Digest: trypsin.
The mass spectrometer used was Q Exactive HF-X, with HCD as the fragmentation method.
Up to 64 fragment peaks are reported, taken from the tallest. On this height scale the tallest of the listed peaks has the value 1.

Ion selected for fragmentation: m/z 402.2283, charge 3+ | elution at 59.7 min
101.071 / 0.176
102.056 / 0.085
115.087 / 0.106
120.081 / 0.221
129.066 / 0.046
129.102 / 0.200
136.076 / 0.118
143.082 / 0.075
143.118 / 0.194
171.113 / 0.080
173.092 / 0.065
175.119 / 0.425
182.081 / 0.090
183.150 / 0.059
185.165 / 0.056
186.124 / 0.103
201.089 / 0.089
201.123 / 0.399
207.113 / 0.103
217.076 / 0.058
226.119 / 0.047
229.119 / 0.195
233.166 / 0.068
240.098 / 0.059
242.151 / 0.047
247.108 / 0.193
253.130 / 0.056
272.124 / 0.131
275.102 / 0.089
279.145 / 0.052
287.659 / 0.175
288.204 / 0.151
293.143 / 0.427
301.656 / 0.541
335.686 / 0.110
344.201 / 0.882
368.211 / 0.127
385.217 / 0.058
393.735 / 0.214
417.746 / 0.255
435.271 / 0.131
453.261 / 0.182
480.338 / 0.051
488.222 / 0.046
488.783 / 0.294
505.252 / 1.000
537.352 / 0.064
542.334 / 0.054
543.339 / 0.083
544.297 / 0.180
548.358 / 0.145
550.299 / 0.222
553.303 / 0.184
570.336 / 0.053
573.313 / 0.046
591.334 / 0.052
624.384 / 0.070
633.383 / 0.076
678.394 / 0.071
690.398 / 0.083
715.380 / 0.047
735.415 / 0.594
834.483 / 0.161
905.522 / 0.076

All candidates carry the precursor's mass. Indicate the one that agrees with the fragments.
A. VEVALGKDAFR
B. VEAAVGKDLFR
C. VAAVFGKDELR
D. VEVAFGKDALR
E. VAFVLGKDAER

Choice B, VEAAVGKDLFR. The counts of b and y ions that match are 4 for A, 13 for B, 5 for C, 5 for D and 3 for E.

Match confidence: 0.99
Peak annotations:
E immonium	102.056
F immonium	120.081
y1	175.119
a2	201.123
b2	229.119
internal AAV	242.151
internal EAA	272.124
y6++	368.211
y7++	417.746
y3	435.271
y8++	453.261
y9++	488.783
y10-H2O++	544.297
y4	550.299
y10++	553.303
y5	678.394
y6	735.415
y7	834.483
y8	905.522